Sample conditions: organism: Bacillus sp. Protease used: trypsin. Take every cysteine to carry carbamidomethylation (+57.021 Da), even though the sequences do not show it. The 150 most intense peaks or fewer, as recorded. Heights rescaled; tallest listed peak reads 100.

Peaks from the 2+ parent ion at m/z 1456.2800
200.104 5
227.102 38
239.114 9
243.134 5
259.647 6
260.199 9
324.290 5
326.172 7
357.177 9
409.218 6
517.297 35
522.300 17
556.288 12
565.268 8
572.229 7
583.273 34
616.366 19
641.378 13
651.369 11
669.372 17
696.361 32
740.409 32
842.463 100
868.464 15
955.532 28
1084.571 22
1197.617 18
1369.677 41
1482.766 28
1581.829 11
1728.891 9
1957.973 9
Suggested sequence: IGITHFAQSELGDIVFVELPEVGAEIK
Match confidence: firm, 99%
Next best: n/a
Mods: none; Formula: C134H211N31O41; Calculated monoisotopic mass: 2910.5379 Da; Intensity explained: 79%; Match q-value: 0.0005; Measured neutral mass: 2910.545 Da; Order not fixed by the main ion series: I1-H5, S9-L11, G12-D13, V17-L19, P20-E21, G23-E25, I26-K27
Annotation:
  842.463 y8
  1369.677 b13
  227.102 internal-PE
  517.297 y5
  583.273 internal-PEVGAE
  740.409 b7
  1482.766 b14
  616.366 y6
  1197.617 b11
  522.300 b5
  669.372 b6
  868.464 b8
  641.378 a6
  1581.829 b15
  651.369 b6-H2O
  239.114 internal-TH
  357.177 internal-EVGA
  1728.891 b16
  260.199 y2
  326.172 internal-PEV
  409.218 internal-GITH
  200.104 internal-AQ
  243.134 internal-EL